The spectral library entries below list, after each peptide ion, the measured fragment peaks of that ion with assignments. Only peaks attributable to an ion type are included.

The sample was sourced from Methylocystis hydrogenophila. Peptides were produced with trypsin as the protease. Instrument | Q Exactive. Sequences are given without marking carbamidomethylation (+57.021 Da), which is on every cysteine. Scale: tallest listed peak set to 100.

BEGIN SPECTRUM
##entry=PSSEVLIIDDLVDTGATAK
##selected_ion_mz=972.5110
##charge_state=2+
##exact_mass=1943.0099
#m/z	интенсивность	отнесение
157.0973	7	a2
167.0815	5	b2-H2O
185.0923	10	b2
254.1132	14	b3-H2O
272.1241	9	b3
316.1502	14	internal SEV
319.1972	7	y3
326.2440	43	internal VLI
373.1715	9	a4
383.1560	19	b4-H2O
401.1671	66	b4
429.2358	11	y9-H2O++
447.2576	12	y5
482.2236	10	b5-H2O
500.2349	64	b5
548.3045	34	y6
595.3076	17	b6-H2O
613.3179	74	b6
663.3306	22	y7
698.4077	9	a7
708.3929	7	b7-H2O
726.4036	34	b7
762.4003	18	y8
839.4948	8	b8
875.4836	15	y9
990.5093	17	y10
1087.5245	7	y11-H2O
1105.5371	59	y11
1218.6218	100	y12
1331.7063	63	y13
1444.7896	47	y14
END SPECTRUM
Est. probability: 0.99